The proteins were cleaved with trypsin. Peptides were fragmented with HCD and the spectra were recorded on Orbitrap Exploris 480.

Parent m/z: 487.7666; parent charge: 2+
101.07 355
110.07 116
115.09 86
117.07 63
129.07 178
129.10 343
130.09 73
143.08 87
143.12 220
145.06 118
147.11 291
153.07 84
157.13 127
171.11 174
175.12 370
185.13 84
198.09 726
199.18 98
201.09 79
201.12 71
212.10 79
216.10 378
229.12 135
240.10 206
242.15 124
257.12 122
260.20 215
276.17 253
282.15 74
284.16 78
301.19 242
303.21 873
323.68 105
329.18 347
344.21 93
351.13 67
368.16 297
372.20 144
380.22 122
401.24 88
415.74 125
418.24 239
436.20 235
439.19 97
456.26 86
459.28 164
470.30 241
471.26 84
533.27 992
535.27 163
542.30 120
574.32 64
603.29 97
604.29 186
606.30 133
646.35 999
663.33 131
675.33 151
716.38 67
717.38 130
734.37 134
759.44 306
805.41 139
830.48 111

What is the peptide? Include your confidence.
1) GSALIN[Deamidated]DKR (99%)

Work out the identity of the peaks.
y1: 175.12
y2: 303.21
y3: 418.24
y4: 533.27
y5: 646.35
y5^2: 323.68
y6: 759.44
y6^2: 380.22
y7: 830.48
y7^2: 415.74
b2: 145.06
b3: 216.10
b4: 329.18
b3-18: 198.09
a2: 117.07
a4: 301.19
internal AL-28: 157.13
internal AL: 185.13
internal IN[Deamidated]-28: 201.12
internal IN[Deamidated]: 229.12

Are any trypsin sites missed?
Missed after K8; count 1.

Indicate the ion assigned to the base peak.
Peak at m/z 646.35, assigned y5: the last 5 residues (INDKR), charge 1+.

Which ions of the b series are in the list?
b2, b3 and b4.

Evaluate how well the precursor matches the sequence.
Expected m/z 487.7669; deviation -0.6 ppm.